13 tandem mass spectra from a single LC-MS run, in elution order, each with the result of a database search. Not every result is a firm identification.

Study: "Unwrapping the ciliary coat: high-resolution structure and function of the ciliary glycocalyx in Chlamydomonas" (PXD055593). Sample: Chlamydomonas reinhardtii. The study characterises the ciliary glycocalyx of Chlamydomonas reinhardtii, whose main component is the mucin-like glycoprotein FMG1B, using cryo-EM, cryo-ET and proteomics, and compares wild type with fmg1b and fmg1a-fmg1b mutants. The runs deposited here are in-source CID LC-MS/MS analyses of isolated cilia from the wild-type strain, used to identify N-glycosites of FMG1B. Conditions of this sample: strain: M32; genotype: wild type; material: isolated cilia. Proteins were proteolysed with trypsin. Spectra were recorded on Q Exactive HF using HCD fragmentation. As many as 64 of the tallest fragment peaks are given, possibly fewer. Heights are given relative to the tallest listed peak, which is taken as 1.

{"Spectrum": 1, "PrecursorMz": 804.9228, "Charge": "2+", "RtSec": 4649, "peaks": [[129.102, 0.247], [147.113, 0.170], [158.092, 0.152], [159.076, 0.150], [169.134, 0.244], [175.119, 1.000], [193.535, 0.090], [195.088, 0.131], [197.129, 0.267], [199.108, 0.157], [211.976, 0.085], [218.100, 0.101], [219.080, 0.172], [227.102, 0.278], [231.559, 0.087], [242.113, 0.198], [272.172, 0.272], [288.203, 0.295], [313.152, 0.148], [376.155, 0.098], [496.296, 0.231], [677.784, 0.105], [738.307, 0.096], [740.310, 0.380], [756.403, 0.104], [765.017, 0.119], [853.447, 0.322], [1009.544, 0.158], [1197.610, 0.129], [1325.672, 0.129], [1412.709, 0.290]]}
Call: VPSGASTGVHEAVELR - 90%
Observed mass: 1607.831 Da
Stretches of unproven order: V1-P2, G4-A5, S6-T7, G8-V9, H10-E14
Peak labels:
| m/z | ion |
|---|---|
| 175.12 | y1 |
| 853.45 | y7 |
| 288.20 | y2 |
| 1412.71 | y14 |
| 197.13 | b2 |
| 169.13 | a2 |
| 242.11 | int. PSG |
| 1009.54 | y9 |
| 158.09 | y1-NH3 |
| 159.08 | int. AS |
| 313.15 | int. PSGA |
| 1325.67 | y13 |
| 1197.61 | y11 |

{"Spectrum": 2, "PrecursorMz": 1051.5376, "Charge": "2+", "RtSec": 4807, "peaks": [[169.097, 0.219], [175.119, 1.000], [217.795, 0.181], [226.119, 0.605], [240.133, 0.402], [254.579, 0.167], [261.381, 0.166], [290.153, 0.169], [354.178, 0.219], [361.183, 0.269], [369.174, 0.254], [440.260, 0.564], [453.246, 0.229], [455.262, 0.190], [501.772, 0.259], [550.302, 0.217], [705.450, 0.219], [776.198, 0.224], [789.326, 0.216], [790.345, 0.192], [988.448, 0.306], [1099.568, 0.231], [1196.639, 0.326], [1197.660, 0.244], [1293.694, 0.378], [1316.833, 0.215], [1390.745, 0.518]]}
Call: AAPAAEEAPPPPPPPAAEPPAR picked at isotope +1 - 90%
Protein's organism: Chlamydomonas reinhardtii
Observed mass: 2101.061 Da (M+1 peak)
Stretches of unproven order: A1-P3, A4-A8, P12-E18, P19-A21
Peak labels:
| m/z | ion |
|---|---|
| 175.12 | y1 |
| 440.26 | y4 |
| 1390.75 | y14 |
| 240.13 | b3 |
| 1293.69 | y13 |
| 1196.64 | y12 |
| 369.17 | int. PAAE |
| 169.10 | int. AP |
| 550.30 | y11++ |

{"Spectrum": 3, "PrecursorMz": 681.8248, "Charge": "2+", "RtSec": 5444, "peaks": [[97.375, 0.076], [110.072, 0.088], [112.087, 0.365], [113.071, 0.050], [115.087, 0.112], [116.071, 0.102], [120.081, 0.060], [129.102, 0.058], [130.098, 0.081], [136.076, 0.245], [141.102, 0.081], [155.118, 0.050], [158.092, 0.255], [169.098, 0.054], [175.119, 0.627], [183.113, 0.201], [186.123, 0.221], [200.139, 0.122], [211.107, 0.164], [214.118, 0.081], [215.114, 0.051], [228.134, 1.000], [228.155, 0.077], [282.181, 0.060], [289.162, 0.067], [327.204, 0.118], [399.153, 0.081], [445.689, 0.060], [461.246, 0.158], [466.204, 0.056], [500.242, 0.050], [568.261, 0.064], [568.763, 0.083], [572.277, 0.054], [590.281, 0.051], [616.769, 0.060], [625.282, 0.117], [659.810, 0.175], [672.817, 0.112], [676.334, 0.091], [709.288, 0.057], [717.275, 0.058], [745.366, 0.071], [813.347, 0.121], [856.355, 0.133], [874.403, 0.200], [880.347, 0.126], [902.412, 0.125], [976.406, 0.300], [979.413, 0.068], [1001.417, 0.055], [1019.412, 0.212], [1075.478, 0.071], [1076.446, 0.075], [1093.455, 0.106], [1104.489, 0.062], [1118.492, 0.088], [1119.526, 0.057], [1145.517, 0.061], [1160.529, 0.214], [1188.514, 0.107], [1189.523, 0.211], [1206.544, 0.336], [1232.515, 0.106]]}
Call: INVYFNEATGGR with a sodium ion in place of a proton (+21.982 Da); the site is not settled - 90%
Protein's organism: Chlamydomonas reinhardtii
Observed mass: 1361.635 Da
Peak labels:
| m/z | ion |
|---|---|
| 228.13 | b2 |
| 175.12 | y1 |
| 112.09 | R-NH3 immonium |
| 158.09 | y1-NH3 |
| 136.08 | Y immonium |
| 186.12 | int. NV-CO |
| 1019.41 | y9-NH3 |
| 211.11 | b2-NH3 |
| 461.25 | y5 |
| 856.36 | y8-NH3 |
| 200.14 | a2 |
| 327.20 | b3 |
| 625.28 | y11++ |
| 672.82 | p-H2O++ |
| 1118.49 | y10-NH3 |
| 568.76 | y10++ iso1 |
| 214.12 | int. NV |
| 289.16 | y3 |
| 568.26 | y10++ |
| 616.77 | y11-NH3++ |
| 120.08 | F immonium |
| 709.29 | y7-NH3 |
| 215.11 | y2-NH3 |

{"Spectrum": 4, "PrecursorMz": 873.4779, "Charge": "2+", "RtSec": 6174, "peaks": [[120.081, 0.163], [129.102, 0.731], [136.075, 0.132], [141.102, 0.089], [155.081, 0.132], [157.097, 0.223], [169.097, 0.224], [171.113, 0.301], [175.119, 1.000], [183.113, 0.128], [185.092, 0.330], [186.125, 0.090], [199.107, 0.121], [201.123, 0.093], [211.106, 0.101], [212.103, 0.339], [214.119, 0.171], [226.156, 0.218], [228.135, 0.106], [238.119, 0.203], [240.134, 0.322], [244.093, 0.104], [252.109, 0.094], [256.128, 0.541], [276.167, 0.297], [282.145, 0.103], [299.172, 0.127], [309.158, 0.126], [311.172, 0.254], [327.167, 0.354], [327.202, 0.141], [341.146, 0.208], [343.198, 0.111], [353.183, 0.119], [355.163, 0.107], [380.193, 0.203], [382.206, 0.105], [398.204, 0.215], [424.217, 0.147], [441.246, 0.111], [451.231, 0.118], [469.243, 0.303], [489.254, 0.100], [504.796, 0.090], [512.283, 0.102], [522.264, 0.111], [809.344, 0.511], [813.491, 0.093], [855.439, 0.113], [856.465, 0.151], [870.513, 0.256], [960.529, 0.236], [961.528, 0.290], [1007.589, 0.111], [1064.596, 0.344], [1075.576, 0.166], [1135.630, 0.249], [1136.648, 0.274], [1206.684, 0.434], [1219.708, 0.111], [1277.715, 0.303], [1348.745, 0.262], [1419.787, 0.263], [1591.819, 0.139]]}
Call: SPAAAAAAAGHGAVVQLQR - 99%
Protein's organism: Chlamydomonas reinhardtii
Observed mass: 1744.941 Da
Stretches of unproven order: S1-P2, A13-Q18
Peak labels:
| m/z | ion |
|---|---|
| 175.12 | y1 |
| 256.13 | b3 |
| 1206.68 | y12 |
| 327.17 | b4 |
| 1064.60 | y10 |
| 185.09 | b2 |
| 240.13 | int. PAA |
| 469.24 | b6 |
| 1277.72 | y13 |
| 171.11 | int. AV |
| 1419.79 | y15 |
| 1348.75 | y14 |
| 870.51 | y8 |
| 311.17 | int. PAAA |
| 1135.63 | y11 |
| 169.10 | int. PA |
| 157.10 | a2 |
| 398.20 | b5 |
| 238.12 | b3-H2O |
| 380.19 | b5-H2O |
| 214.12 | int. AAA |
| 327.20 | int. VVQ |
| 299.17 | a4 |
| 309.16 | b4-H2O |
| 451.23 | b6-H2O |
| 522.26 | b7-H2O |
| 441.25 | a6 |
| 1007.59 | y9 |
| 228.14 | a3 |
| 382.21 | int. PAAAA |
| 252.11 | int. GHG |
| 813.49 | y7 |
| 141.10 | int. PA-CO |

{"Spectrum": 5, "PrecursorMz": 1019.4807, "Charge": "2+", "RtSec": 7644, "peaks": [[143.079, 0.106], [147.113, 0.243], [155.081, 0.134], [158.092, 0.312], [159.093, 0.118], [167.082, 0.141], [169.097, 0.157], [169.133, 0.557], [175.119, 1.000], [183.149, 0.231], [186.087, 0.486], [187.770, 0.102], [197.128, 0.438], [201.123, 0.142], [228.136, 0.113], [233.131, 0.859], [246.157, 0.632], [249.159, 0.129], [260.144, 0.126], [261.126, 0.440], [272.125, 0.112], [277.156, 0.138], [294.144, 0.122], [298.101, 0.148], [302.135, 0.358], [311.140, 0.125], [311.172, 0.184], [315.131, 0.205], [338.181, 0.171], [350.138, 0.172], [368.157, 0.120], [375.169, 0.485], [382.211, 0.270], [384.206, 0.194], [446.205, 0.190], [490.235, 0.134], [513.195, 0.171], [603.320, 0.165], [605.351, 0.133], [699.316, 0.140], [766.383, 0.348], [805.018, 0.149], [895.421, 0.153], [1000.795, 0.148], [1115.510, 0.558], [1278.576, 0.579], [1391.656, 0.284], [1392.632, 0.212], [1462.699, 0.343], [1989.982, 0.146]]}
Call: M[Oxidation]INAEALYGYEYLGNSGR picked at isotope +1 - 99%
Observed mass: 2036.947 Da (M+1 peak)
Stretches of unproven order: M1-I2, G9-Y10, G14-G17
Peak labels:
| m/z | ion |
|---|---|
| 175.12 | y1 |
| 233.13 | a2 |
| 1278.58 | y11 |
| 1115.51 | y10 |
| 186.09 | int. NA |
| 375.17 | b3 |
| 261.13 | b2 |
| 197.13 | b2-CH4SO |
| 766.38 | y7 |
| 1462.70 | y13 |
| 158.09 | y1-NH3 |
| 1391.66 | y12 |
| 315.13 | int. NAE |
| 446.21 | b4 |
| 311.17 | b3-CH4SO |
| 513.20 | int. YGYE |
| 603.32 | y6 |
| 895.42 | y8 |
| 277.16 | int. LY |
| 490.24 | y5 |
| 249.16 | int. LY-CO |
| 228.14 | int. IN |
| 272.13 | int. AEA |

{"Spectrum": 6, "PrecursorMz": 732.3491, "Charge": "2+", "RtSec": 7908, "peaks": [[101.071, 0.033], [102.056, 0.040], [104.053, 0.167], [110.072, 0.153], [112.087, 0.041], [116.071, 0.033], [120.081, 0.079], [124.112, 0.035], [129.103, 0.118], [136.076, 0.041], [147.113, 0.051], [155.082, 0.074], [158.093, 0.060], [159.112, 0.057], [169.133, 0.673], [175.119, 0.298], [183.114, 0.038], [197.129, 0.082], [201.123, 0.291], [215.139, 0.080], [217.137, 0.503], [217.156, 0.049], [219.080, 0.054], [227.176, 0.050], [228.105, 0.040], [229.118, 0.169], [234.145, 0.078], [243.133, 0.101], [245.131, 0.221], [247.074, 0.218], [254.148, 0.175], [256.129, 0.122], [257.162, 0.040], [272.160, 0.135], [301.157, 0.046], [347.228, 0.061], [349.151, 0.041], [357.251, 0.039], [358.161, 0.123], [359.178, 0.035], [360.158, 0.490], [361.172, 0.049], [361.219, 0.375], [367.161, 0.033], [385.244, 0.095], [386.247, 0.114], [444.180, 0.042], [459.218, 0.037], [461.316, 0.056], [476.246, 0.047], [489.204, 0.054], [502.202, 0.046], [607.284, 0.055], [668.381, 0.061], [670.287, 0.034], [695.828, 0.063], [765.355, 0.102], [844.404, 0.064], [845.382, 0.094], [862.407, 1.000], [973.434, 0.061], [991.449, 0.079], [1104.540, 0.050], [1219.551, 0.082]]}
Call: LMDLEPGTMDSVR - 99%
Protein's organism: Chlamydomonas reinhardtii
Observed mass: 1462.684 Da
Stretches of unproven order: L1-M2, G7-T8, S11-V12
Peak labels:
| m/z | ion |
|---|---|
| 862.41 | y8 |
| 217.14 | a2 |
| 360.16 | b3 |
| 361.22 | y3 |
| 175.12 | y1 |
| 201.12 | int. DL-CO |
| 245.13 | b2 |
| 247.07 | int. MD |
| 229.12 | int. DL |
| 104.05 | M immonium |
| 358.16 | int. DLE |
| 256.13 | int. PGT |
| 765.36 | y7 |
| 243.13 | int. LE |
| 845.38 | y8-NH3 |
| 1219.55 | y11 |
| 215.14 | int. LE-CO |
| 991.45 | y9 |
| 155.08 | int. PG |
| 844.40 | y8-H2O |
| 973.43 | y9-H2O |
| 158.09 | y1-NH3 |
| 607.28 | y5 |
| 219.08 | int. MD-CO |
| 489.20 | int. MDLE |
| 1104.54 | y10 |
| 476.25 | y4 |
| 112.09 | R-NH3 immonium |
| 257.16 | y2-NH3 |
| 102.06 | E immonium |
| 459.22 | y4-NH3 |

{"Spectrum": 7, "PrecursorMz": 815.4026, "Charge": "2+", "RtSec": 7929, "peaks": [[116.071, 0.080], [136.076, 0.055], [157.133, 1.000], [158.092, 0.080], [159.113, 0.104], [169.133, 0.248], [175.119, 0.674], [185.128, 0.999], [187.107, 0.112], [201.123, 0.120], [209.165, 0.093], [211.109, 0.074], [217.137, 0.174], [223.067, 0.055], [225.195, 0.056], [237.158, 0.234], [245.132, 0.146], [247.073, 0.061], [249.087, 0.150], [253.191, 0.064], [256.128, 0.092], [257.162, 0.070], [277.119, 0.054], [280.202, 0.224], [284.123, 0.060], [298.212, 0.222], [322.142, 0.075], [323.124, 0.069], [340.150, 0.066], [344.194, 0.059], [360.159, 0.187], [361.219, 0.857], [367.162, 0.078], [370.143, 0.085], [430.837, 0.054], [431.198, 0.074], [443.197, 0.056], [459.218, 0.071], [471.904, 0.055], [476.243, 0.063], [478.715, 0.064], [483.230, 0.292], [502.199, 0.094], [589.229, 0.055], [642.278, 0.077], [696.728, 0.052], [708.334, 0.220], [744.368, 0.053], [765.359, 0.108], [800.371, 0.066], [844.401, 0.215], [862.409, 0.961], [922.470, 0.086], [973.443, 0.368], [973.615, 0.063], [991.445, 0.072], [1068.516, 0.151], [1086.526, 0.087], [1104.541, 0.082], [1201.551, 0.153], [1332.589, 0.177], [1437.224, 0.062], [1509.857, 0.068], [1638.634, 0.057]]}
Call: unknown
Observed mass: 1628.791 Da

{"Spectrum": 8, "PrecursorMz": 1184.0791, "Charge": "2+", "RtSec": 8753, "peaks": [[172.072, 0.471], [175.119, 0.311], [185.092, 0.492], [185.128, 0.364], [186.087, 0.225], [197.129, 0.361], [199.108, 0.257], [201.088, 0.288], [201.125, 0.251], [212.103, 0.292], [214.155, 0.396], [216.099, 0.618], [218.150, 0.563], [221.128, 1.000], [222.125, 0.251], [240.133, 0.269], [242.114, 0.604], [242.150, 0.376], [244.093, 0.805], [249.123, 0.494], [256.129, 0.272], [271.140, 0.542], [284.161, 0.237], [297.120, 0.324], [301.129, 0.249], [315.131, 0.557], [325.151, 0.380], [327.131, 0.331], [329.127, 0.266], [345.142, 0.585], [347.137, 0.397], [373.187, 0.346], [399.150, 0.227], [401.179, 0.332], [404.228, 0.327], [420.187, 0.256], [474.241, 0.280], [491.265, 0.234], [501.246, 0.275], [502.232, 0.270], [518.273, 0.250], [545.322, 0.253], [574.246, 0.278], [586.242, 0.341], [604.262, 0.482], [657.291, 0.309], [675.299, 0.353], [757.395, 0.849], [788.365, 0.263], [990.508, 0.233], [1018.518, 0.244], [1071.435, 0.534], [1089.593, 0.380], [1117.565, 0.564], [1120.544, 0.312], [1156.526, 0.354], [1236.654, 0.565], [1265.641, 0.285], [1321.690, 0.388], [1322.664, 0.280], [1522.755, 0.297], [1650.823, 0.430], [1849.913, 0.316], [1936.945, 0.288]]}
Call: QIFRPDNFVFGQTGAGNNWAK - 90%
Protein's organism: Chlamydomonas reinhardtii
Observed mass: 2366.144 Da
Stretches of unproven order: Q1-I2, F3-R4, P5-D6, N7-F8, F10-G11, Q12-N17, A20-K21
Peak labels:
| m/z | ion |
|---|---|
| 757.40 | b6 |
| 1117.57 | b9 |
| 218.15 | y2 |
| 214.16 | a2 |
| 1321.69 | b11 |
| 242.15 | b2 |
| 327.13 | int. PDN |
| 404.23 | y3 |
| 1849.91 | b17 |
| 501.25 | y4-NH3 |
| 545.32 | b4 |
| 201.13 | y2-NH3 |
| 518.27 | y4 |
| 1018.52 | b8 |
| 186.09 | int. GAG |

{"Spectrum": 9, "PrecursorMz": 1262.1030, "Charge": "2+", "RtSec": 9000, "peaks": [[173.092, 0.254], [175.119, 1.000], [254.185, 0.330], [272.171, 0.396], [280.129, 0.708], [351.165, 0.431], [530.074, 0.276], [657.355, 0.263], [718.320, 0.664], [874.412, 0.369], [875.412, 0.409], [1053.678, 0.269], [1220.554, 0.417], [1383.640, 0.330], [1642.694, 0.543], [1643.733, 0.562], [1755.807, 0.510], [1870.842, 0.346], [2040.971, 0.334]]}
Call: EAPAIGIDLGTTYSC[Carbamidomethyl]VGVWQNDR picked at isotope +1 - 90%
Observed mass: 2522.191 Da (M+1 peak)
Stretches of unproven order: E1-I5, G6-I7, L9-Y13, S14-V16, G17-V18, W19-D22
Peak labels:
| m/z | ion |
|---|---|
| 175.12 | y1 |
| 280.13 | b3-H2O |
| 718.32 | y5 |
| 1755.81 | y15 |
| 351.17 | b4-H2O |
| 1220.55 | y10 |
| 875.41 | y7 iso1 |
| 874.41 | y7 |
| 1870.84 | y16 |
| 2040.97 | y18 |
| 173.09 | a2 |

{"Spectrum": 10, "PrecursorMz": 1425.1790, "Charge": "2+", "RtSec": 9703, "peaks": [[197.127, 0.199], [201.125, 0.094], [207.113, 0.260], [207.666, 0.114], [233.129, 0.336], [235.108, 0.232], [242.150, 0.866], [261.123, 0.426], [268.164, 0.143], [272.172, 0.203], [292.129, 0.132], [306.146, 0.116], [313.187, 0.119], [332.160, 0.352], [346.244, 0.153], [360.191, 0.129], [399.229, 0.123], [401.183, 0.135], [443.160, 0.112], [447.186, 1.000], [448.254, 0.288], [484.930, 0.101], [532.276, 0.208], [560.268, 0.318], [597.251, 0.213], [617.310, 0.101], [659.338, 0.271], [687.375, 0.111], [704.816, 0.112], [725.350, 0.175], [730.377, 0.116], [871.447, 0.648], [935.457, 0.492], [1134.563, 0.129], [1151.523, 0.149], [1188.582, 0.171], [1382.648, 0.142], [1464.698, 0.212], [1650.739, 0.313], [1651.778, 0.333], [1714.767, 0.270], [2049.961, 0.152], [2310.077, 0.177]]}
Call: GLAYAPYADLVWFETSEPSM[Oxidation]EEAKK picked at isotope +1 - 60%
Observed mass: 2848.343 Da (M+1 peak)
Peak labels:
| m/z | ion |
|---|---|
| 242.15 | b3 |
| 871.45 | y8-CH4SO |
| 935.46 | y8 |
| 1714.77 | y14 |
| 346.24 | y3 |
| 1151.52 | y10 |
| 1134.56 | b11 |

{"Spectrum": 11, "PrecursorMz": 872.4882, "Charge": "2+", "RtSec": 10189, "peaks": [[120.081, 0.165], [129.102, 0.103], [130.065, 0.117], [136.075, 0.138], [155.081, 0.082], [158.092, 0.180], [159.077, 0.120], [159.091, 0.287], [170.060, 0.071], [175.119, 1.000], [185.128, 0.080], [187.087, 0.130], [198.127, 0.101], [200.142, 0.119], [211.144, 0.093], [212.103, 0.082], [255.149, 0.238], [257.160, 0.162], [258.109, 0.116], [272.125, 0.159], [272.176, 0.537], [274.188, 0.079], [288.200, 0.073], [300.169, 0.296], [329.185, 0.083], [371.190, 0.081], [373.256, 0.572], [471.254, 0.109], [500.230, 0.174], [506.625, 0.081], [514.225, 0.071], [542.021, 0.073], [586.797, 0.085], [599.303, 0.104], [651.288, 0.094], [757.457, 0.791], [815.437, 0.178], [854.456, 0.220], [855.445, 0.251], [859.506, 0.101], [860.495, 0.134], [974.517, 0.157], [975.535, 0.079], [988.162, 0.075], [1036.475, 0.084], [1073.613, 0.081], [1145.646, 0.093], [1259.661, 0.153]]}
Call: WLLADAVDAANTTLLR picked at isotope +1 - 85%
Protein's organism: Chlamydomonas reinhardtii
Observed mass: 1742.962 Da (M+1 peak)
Stretches of unproven order: W1-L2, L3-A4, D5-A6, A9-L14
Peak labels:
| m/z | ion |
|---|---|
| 175.12 | y1 |
| 272.18 | a2 |
| 300.17 | b2 |
| 159.09 | W immonium |
| 158.09 | y1-NH3 |
| 974.52 | y9 |
| 1259.66 | y12 |
| 258.11 | int. ADA |
| 859.51 | y8 |
| 371.19 | int. LADA |
| 1073.61 | y10 |
| 288.20 | y2 |

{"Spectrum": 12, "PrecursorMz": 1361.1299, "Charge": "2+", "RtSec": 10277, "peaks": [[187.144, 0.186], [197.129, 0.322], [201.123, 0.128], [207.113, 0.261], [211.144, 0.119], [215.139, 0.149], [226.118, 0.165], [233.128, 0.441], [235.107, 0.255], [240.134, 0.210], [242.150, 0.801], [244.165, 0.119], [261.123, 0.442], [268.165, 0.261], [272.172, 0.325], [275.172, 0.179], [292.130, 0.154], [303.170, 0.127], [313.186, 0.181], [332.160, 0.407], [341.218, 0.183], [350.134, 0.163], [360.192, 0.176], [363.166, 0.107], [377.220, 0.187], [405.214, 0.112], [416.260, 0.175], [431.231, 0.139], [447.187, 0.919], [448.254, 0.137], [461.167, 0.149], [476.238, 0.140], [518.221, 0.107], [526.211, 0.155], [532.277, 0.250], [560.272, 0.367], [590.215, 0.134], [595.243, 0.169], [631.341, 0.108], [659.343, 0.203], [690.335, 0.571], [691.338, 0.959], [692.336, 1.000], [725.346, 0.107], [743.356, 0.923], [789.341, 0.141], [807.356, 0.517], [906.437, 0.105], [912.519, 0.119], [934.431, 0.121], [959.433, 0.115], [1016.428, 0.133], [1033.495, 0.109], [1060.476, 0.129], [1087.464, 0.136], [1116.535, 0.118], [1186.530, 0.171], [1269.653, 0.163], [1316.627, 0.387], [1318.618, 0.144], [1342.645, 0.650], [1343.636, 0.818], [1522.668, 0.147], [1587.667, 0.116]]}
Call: GLAYAPYADLVWFETSEPSM[Oxidation]EEAK picked at isotope +1 - 40%
Observed mass: 2720.245 Da (M+1 peak)
Peak labels:
| m/z | ion |
|---|---|
| 743.36 | y7-CH4SO |
| 242.15 | b3 |
| 807.36 | y7 |
| 377.22 | a4 |
| 1522.67 | y13-CH4SO |
| 789.34 | y7-H2O |
| 476.24 | y4 |
| 1060.48 | y10-CH4SO |
| 201.12 | y2-NH3 |
| 959.43 | y9-CH4SO |
| 405.21 | b4 |

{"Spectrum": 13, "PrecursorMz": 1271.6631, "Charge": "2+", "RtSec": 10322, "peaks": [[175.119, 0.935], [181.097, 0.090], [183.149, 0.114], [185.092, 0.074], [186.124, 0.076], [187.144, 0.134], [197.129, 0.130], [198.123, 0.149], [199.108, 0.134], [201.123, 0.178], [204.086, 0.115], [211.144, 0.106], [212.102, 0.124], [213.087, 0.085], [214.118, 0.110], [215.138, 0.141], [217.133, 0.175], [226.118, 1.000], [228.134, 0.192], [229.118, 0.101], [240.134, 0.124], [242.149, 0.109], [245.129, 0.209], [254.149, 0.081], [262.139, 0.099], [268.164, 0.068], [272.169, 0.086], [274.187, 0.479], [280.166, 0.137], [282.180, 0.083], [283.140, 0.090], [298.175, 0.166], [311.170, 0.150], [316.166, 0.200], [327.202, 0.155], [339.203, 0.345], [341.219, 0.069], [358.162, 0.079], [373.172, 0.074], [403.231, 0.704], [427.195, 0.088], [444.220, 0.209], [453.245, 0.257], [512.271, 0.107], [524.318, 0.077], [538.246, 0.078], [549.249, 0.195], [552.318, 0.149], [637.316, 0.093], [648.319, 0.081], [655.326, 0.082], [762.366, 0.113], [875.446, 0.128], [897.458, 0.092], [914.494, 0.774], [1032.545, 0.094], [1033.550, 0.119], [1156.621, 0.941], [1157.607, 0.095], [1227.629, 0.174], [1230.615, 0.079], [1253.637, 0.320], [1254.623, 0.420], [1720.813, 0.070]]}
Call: GVPQIN[Deamidated]VIFDIDANGILNVSAEDK - 50%; GVPQINVIFDIDANGILNVSAEDK picked at isotope +1 - 30%; GVPQ[Deamidated]INVIFDIDANGILNVSAEDK - 5%
Observed mass: 2541.312 Da
Peak labels for the first candidate:
| m/z | ion |
|---|---|
| 549.25 | y5 |
| 875.45 | y8 |
| 762.37 | y7 |
| 262.14 | y2 |
| 254.15 | b3 |
| 648.32 | y6 |
| 373.17 | y3-H2O |